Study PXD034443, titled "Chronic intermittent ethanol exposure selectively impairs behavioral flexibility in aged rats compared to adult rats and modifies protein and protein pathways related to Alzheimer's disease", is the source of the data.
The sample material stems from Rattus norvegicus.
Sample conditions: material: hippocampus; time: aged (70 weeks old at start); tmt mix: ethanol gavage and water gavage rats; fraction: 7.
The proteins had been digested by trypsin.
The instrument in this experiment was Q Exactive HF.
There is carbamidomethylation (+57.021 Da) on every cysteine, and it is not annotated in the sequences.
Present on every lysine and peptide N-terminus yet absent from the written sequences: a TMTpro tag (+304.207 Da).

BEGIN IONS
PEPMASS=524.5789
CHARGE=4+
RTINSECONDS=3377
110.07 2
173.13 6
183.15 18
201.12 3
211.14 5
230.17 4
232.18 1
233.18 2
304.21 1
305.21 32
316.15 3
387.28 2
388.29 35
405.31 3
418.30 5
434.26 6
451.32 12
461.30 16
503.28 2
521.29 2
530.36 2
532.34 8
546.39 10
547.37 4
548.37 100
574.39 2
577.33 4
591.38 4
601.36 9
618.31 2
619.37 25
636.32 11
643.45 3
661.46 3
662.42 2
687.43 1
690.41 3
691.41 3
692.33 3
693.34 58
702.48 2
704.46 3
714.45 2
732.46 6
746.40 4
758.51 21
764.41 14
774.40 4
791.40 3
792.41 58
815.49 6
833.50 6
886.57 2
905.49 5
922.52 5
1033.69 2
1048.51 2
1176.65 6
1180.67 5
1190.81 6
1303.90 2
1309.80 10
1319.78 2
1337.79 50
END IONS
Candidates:
* ESDGVLKPLPK | firm
Chemical formula: C77[13C]21H166N16[15N]6O26
Theoretical neutral mass: 2094.2870 Da
Matched intensity: 69%
Bonds covered: 10 of 10
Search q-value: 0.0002
Protein: Alanine--tRNA ligase, cytoplasmic (Aars1, P50475)
Measured neutral mass: 2094.286 Da
Fragment annotation: 548.37 is y2 | 693.34 is b4 | 792.41 is b5 | 1337.79 is b7 | 305.21 is tag ion | 758.51 is y4 | 183.15 is int. PL-CO | 764.41 is a5 | 451.32 is y1 | 636.32 is b3 | 546.39 is int. LK | 1309.80 is a7 | 1190.81 is y5 | 434.26 is b1 | 211.14 is int. PL | 905.49 is b6 | 774.40 is b5-H2O | 643.45 is y3-H2O | 661.46 is y3 | 521.29 is b2 | 1319.78 is b7-H2O | 530.36 is y2-H2O | 1303.90 is y6 | 618.31 is b3-H2O | 702.48 is int. GVLK | 503.28 is b2-H2O